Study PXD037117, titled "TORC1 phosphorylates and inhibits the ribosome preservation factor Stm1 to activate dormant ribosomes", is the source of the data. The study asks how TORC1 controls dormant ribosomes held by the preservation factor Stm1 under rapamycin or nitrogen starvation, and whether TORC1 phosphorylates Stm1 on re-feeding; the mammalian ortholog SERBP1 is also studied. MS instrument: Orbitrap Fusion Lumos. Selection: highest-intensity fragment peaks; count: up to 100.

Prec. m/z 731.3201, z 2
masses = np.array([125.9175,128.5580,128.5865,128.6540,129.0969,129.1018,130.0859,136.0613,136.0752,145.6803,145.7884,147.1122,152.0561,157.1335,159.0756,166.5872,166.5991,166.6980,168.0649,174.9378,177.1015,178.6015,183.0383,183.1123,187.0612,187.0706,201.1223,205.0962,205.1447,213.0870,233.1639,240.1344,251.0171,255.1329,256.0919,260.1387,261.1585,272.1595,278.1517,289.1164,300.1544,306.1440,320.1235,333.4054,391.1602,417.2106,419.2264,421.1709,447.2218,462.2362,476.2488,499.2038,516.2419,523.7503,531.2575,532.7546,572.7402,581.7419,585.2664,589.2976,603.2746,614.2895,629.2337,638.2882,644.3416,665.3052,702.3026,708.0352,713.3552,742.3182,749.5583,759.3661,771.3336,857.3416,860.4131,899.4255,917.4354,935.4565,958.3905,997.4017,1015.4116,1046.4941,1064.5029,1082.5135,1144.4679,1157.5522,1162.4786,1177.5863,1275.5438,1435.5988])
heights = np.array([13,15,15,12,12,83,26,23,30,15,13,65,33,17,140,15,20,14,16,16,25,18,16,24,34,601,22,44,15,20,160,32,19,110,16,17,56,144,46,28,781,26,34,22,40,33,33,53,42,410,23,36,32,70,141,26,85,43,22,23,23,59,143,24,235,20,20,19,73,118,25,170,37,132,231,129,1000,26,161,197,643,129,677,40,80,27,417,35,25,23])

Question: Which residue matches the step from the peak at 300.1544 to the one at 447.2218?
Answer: The gap comes to 147.0674. The residue that fits is phenylalanine (F), residue mass 147.0684.

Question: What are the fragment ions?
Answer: y1 (147.1122); y2 (278.1517); y4 (462.2362); y5 (629.2337); y6 (742.3182); y7 (857.3416); y8 (958.3905); y9 (1015.4116); y10 (1162.4786); y10 2+ (581.7419); y11 2+ (638.2882); b2 (187.0706); b3 (300.1544); b4 (447.2218); y1-H2O (129.1018); y1-NH3 (130.0859); y2-H2O (260.1387); y5-H3PO4 (531.2575); y6-H3PO4 (644.3416); y7-H3PO4 (759.3661); y8-H3PO4 (860.4131); y9-H3PO4 (917.4354); y9-H2O (997.4017); y9-H2O 2+ (499.2038); y10-H3PO4 (1064.5029); y10-H2O (1144.4679); y10-H3PO4 2+ (532.7546); y10-H2O 2+ (572.7402); y11-H3PO4 (1177.5863); y11-H3PO4 2+ (589.2976); b7-H2O (702.3026); a2 (159.0756); a3 (272.1595); a4 (419.2264); FG-CO internal (177.1015); FG internal (205.0962); LF-CO internal (233.1639); LF internal (261.1585); FGT internal (306.1440); FGTD internal (421.1709)

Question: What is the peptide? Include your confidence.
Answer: DALFGTDIS(ph)PSMK
Confidence: secure

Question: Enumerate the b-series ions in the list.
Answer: b2, b3 and b4.